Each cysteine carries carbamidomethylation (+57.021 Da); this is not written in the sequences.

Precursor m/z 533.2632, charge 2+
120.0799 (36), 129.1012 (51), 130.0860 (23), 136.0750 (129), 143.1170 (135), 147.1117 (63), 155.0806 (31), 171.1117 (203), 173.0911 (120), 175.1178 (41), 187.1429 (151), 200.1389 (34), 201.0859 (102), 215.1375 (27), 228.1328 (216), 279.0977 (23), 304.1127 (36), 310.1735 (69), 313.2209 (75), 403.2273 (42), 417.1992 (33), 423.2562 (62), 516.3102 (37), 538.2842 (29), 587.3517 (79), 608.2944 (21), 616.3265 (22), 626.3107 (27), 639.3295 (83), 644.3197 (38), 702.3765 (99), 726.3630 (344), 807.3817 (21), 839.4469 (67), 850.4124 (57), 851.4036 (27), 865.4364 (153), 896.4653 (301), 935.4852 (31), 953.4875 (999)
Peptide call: AEYDALLDR (very strong)
Modifications: none; Formula: C46H72N12O17; Error: -1.9 ppm; Share of listed intensity explained: 19%; Bonds covered: 6 of 8; Taxon: Caenorhabditis elegans
Fragment ions: 865.4364: y7+ | 136.0750: imm(Y) | 173.0911: a2+ | 201.0859: b2+ | 702.3765: y6+ | 587.3517: y5+ | 403.2273: y3+ | 175.1178: y1+ | 516.3102: y4+

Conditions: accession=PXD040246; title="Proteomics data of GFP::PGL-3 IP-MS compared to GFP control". The sample under study is from Caenorhabditis elegans. Sample conditions: material: embryos; treatment: heat stress (26 °C); extract: GFP-Trap immunoprecipitation. Protease used: trypsin. Fragmentation: HCD; instrument: Orbitrap Exploris 480.